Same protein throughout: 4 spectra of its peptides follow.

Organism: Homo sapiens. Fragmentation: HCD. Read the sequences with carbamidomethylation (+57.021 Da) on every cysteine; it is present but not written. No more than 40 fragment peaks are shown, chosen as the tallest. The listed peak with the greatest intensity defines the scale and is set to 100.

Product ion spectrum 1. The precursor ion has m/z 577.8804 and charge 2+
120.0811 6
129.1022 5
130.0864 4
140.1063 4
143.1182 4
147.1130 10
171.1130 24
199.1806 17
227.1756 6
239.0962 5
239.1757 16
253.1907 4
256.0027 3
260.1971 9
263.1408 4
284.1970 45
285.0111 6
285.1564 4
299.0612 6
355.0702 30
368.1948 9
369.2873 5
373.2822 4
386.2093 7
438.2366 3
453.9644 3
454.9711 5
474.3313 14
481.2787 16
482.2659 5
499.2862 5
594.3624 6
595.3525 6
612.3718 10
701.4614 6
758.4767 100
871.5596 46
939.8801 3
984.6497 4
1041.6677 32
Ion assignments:
ion	m/z
y7	758.4767
y8	871.5596
b3	284.1970
y10	1041.6677
b2	171.1130
int. LI-CO	199.1806
y4	474.3313
y1	147.1130
y2	260.1971
y6	701.4614
int. LI	227.1756
y1-H2O	129.1022
y9	984.6497
y1-NH3	130.0864
y3	373.2822
int. IGN	285.1564
a2	143.1182
Rank 1: IGLIGNITLIK (prob. 99%)

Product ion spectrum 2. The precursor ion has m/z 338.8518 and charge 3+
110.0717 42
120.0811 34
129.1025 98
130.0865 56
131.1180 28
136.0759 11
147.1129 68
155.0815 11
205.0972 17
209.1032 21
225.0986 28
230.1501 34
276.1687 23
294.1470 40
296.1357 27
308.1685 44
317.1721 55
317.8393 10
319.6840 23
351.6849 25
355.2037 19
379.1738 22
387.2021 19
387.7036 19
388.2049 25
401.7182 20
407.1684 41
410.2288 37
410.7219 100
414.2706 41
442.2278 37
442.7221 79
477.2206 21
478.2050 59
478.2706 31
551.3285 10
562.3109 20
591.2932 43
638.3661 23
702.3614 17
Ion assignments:
ion	m/z
y1-H2O	129.1025
y8-NH3++	442.7221
y1	147.1129
y1-NH3	130.0865
y5++	308.1685
b6-NH3	591.2932
H immonium	110.0717
y4-CH4SO	414.2706
y2	294.1470
y8-H2O++	442.2278
y2-CH4SO	230.1501
y4	478.2706
int. ASH	296.1357
y6++	351.6849
y5-CH4SO++	276.1687
y6-CH4SO++	319.6840
y6-CH4SO	638.3661
y7++	387.2021
y7-CH4SO++	355.2037
y6	702.3614
y5-CH4SO	551.3285
Rank 1: IQASHALM(ox)K (prob. 99%)

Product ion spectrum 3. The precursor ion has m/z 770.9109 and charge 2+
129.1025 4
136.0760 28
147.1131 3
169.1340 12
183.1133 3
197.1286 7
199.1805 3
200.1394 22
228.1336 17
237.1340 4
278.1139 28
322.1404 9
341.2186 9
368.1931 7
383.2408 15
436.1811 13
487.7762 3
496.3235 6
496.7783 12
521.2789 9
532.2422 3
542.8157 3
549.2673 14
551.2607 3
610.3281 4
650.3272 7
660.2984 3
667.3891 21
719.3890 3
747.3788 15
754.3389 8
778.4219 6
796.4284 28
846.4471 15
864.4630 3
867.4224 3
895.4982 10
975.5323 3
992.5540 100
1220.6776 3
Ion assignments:
ion	m/z
y9	992.5540
Y immonium	136.0760
int. YN	278.1139
y7	796.4284
int. NL-CO	200.1394
y6	667.3891
int. NL	228.1336
y3	383.2408
b5	549.2673
b4	436.1811
y9++	496.7783
int. PV-CO	169.1340
y8	895.4982
b3	322.1404
int. PV	197.1286
y7-H2O	778.4219
y4	496.3235
int. HV	237.1340
y1-H2O	129.1025
y9-H2O++	487.7762
b5-NH3	532.2422
y1	147.1131
y9-NH3	975.5323
Rank 1: SAYNLPVEGNIHVK (prob. 99%)

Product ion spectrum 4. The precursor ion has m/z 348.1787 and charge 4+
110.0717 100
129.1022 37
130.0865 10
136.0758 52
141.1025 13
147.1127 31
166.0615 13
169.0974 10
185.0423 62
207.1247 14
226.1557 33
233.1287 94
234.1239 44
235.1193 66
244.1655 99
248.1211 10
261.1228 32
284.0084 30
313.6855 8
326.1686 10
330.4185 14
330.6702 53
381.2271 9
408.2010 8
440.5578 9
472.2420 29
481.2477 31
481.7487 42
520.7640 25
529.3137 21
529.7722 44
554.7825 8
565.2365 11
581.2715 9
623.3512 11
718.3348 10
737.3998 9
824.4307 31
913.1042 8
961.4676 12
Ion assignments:
ion	m/z
H immonium	110.0717
y2	244.1655
int. PY-CO	233.1287
int. PH	235.1193
Y immonium	136.0758
y9++	529.7722
y1-H2O	129.1022
y2-H2O	226.1557
int. PY	261.1228
y1	147.1127
y8++	481.2477
y7	824.4307
y8-H2O++	472.2420
y9-H2O++	520.7640
int. PH-CO	207.1247
y11++++	330.4185
a2	141.1025
y5	623.3512
int. PHSNE	565.2365
b2	169.0974
y1-NH3	130.0865
y6	737.3998
y3	381.2271
Rank 1: APYPHSNELHPK (prob. 99%)

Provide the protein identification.
Gastrin-releasing peptide receptor (GRPR, P30550).

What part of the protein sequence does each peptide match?
IGLIGNITLIK (53-63), IQASHALMK (148-156), APYPHSNELHPK (197-208), SAYNLPVEGNIHVK (240-253).

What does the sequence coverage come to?
Covered: 46 of 384 residues = 12%.